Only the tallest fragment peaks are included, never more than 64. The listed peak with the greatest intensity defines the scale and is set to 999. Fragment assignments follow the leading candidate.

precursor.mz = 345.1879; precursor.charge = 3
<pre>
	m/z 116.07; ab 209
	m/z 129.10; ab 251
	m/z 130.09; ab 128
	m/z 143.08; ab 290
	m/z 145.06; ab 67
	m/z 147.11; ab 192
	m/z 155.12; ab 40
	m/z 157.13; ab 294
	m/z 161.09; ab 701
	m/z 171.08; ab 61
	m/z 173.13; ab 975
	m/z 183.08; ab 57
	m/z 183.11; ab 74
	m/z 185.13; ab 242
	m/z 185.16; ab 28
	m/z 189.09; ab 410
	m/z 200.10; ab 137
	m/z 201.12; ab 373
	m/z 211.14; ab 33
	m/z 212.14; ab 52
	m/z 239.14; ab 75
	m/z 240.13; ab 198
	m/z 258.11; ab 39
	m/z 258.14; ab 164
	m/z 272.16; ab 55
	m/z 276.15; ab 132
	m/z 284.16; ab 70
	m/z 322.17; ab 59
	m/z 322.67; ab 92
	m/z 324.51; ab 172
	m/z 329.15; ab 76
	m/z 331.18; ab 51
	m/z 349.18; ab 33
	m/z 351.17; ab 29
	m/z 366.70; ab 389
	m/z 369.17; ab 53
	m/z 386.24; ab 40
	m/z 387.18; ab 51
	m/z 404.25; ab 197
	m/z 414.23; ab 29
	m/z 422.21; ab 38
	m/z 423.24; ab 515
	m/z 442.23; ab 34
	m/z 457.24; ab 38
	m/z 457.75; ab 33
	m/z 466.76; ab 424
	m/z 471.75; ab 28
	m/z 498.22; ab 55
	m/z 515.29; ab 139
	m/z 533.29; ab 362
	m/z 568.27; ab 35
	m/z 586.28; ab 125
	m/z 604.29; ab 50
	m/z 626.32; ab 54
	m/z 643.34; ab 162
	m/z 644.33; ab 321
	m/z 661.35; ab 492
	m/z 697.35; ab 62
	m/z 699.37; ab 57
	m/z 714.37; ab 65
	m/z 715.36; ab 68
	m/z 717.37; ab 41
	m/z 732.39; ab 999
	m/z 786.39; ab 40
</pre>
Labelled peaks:
y1 +K	147.11
y2 +E	276.15
y3 +K	404.25
y4 +E	533.29
y5 +Q	661.35
y5++	331.18
y6 +A	732.39
y6++	366.70
y7++ +L	423.24
y8++ +S	466.76
b2 +TS	189.09
y1-H2O	129.10
y1-NH3	130.09
y2-H2O	258.14
y3-H2O	386.24
y5-H2O	643.34
y5-NH3	644.33
y5-H2O++	322.17
y5-NH3++	322.67
y6-H2O	714.37
y6-NH3	715.36
y7-H2O++	414.23
y8-H2O++	457.75
b2-H2O	171.08
b3-H2O	284.16
a2	161.09
internal LA-CO	157.13
internal SL-CO	173.13
internal SL-H2O	183.11
internal LA	185.13
internal AQ	200.10
internal SL	201.12
internal QE	258.11
internal SLA	272.16
internal AQE	329.15
internal LAQE	442.23
internal AQEK	457.24
Proposed sequence: TSLAQEKEK
Conf.: confident
Runners-up: n/a
Modifications: none
Calculated mass: 1032.5451 Da
Error: -3.2 ppm
Explained intensity: 81%
Backbone bonds with an ion: 8 of 8
Measured neutral mass: 1032.542 Da

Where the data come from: Organism(s): Homo sapiens. Enzymatic digestion was performed using trypsin. For these spectra the fragmentation method was HCD.